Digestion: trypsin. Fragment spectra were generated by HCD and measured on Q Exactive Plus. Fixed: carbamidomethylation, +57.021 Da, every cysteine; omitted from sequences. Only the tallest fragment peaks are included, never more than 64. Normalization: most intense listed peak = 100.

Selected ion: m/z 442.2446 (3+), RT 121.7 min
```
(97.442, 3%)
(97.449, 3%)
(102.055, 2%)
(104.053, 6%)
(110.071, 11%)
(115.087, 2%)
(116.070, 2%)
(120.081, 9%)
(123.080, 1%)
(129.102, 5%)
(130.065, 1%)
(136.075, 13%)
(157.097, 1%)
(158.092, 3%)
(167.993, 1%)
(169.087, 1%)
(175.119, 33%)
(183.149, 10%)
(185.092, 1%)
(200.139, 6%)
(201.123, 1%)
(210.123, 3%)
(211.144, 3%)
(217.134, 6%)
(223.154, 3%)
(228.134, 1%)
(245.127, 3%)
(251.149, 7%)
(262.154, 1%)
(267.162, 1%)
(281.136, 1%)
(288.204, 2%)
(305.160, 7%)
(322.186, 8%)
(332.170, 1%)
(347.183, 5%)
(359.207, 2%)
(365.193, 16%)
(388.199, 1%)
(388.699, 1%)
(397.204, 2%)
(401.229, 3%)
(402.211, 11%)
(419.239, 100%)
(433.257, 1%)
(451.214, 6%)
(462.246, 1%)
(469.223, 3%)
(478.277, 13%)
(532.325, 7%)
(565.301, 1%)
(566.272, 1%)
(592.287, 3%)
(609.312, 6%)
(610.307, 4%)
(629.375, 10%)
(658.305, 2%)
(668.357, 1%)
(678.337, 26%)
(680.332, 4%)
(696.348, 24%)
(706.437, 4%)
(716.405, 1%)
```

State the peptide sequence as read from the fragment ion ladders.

A precursor at m/z 442.2446 with charge 3+ means a neutral mass of 1323.712 Da.

y-ion series, C-terminus onward, starting at 19.018 (water plus a proton):
y1 175.119: +156.101 = R
y2 322.186: +147.067 = F
y3 419.239: +97.053 = P
y4 532.325: +113.086 = L/I
y5 629.375: +97.050 = P
y6 716.405: +87.030 = S
From: last y ion; to: whole peptide (MH+); difference: 608.31 = unidentified residues

In the b series, reading runs from the N-terminus and begins at a proton (1.007):
b2 228.134: +227.127 = a mass that would fit A + R, or L/I + N, or Q + V
b3 365.193: +137.059 = H
b4 478.277: +113.084 = L/I
b5 609.312: +131.035 = M
b6 696.348: +87.036 = S

Putting the steps together: <227.127>HLMSPLPFR. This is not a full sequence. Mass does not tell L from I, so L stands for either.

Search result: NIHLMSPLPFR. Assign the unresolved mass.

227.127: NI, 227.127 by calculation
The whole peptide comes to 1323.712 Da, against 1323.712 measured.

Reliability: secure
Peaks accounted for: 419.24 y3, 175.12 y1, 678.34 b6-H2O, 696.35 b6, 365.19 b3, 478.28 b4, 110.07 imm(H), 402.21 y3-NH3, 629.38 y5, 183.15 int(PL-CO), 120.08 imm(F), 322.19 y2, 251.15 int(IH), 532.33 y4, 305.16 b5(2+), 609.31 b5, 104.05 imm(M), 217.13 int(PF-CO), 200.14 a2, 347.18 b3-H2O, 210.12 y3(2+), 245.13 int(PF), 401.23 y3-H2O, 211.14 int(PL), 158.09 y1-NH3, 223.15 int(IH-CO), 592.29 b5-NH3, 469.22 int(HLMS), 397.20 b7(2+), 716.41 y6, 668.36 a6, 157.10 int(SP-CO), 185.09 int(SP), 228.13 b2, 388.20 b7-H2O(2+)